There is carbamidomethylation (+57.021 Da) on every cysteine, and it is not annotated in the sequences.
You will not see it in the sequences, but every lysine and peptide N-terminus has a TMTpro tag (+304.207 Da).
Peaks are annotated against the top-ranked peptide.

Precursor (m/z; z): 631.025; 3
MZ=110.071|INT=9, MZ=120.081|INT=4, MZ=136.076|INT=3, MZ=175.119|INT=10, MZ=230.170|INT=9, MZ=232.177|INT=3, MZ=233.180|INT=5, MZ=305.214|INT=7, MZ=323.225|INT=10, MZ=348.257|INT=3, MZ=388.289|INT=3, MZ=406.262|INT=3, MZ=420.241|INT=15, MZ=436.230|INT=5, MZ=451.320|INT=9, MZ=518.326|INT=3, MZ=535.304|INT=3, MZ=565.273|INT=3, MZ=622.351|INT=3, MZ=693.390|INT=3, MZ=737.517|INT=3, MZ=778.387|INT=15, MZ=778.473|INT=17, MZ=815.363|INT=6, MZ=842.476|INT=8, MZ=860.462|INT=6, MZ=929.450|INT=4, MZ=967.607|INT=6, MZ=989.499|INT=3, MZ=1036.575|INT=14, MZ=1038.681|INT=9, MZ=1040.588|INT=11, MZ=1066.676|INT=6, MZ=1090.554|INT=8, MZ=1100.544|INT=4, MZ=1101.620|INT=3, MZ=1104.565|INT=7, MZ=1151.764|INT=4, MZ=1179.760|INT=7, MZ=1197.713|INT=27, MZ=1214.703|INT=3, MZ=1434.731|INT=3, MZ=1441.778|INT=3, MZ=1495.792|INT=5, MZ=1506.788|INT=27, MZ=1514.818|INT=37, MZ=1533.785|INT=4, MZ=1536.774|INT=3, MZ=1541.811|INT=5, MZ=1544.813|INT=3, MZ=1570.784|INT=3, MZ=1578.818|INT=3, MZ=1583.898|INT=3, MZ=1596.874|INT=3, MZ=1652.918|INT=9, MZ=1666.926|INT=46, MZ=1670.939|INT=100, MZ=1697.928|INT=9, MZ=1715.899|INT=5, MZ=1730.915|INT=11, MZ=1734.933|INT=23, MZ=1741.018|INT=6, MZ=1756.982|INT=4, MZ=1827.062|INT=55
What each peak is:
175.12	y1 +R
436.23	y3 +NF
565.27	y4 +E
737.52	b1 +K
967.61	b3 +TE
1066.68	b4 +V
1179.76	b5 +L
860.46	y7-CH4SO
989.50	y8-CH4SO
1090.55	y9-CH4SO
1038.68	a4
1151.76	a5
120.08	imm. F
305.21	tag ion
Best hit: KTEVLM[+15.9949]ENFR, 90%
Modifications: oxidation on M6; Elemental formula: C71[13C]14H141N17[15N]4O24S; Order not fixed by the main ion series: T2-E3, N8-F9

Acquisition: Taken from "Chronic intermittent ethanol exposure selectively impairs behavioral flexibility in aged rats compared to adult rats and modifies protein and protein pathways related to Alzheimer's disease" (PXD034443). The origin of the sample is Rattus norvegicus. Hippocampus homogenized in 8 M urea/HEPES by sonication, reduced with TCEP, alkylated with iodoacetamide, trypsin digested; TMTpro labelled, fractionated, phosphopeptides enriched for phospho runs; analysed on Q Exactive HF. Experimental condition: material: hippocampus; time: aged (70 weeks old at start); tmt mix: ethanol gavage and water gavage rats; fraction: 6. Protein digestion was performed with trypsin. Acquisition instrument: Q Exactive HF.